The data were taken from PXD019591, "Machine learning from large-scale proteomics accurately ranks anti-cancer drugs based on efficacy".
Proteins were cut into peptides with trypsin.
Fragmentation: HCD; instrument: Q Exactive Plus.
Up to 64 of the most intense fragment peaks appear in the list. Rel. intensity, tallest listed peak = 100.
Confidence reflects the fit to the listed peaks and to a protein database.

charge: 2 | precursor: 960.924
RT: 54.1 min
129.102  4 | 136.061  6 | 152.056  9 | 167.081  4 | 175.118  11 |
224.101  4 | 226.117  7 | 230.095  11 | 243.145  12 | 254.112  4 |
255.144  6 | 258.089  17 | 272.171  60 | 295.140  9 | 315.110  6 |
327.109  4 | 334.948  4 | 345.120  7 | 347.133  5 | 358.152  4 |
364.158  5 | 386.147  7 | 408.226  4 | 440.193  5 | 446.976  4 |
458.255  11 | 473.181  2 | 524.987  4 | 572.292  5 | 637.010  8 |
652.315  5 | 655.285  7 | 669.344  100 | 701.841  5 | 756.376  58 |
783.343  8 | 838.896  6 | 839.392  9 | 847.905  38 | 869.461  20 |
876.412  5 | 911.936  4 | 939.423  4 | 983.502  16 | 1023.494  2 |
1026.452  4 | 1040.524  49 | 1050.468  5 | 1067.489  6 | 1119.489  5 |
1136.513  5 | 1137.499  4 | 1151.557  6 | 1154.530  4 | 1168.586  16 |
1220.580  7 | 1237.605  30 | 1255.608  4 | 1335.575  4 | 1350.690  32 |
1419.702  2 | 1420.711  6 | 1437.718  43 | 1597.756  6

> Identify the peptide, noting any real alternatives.
AGPC[Carbamidomethyl]SLS[Phospho]QGNLSPNWPR (confidence 99%)

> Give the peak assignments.
y(1) (175.118), y(2) (272.171), y(4) (572.292), y(5) (669.344), y(6) (756.376), y(7) (869.461), y(8) (983.502), y(9) (1040.524), y(10) (1168.586), y(11) (1335.575), b(3) (226.117), b(4) (386.147), b(5) (473.181), y(2)-NH3 (255.144), y(5)-NH3 (652.315), y(9)-NH3 (1023.494), y(10)-NH3 (1151.557), y(11)-H3PO4 (1237.605), y(12)-H3PO4 (1350.690), y(13)-H3PO4 (1437.718), y(14)-H3PO4 (1597.756), y(15)-H3PO4 2+ (847.905), y(16)-H3PO4 2+ (876.412), b(7)-H3PO4 (655.285), b(8)-H3PO4 (783.343), b(11)-H3PO4 (1067.489), b(12)-H3PO4 (1154.530), a(4) (358.152), precursor-H3PO4 2+ (911.936), internal-PC[Carbamidomethyl]-CO (230.095), internal-PC[Carbamidomethyl] (258.089), internal-GPC[Carbamidomethyl] (315.110), internal-PC[Carbamidomethyl]S-H2O (327.109), internal-PC[Carbamidomethyl]S (345.120)

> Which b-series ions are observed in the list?
b3, b4 and b5.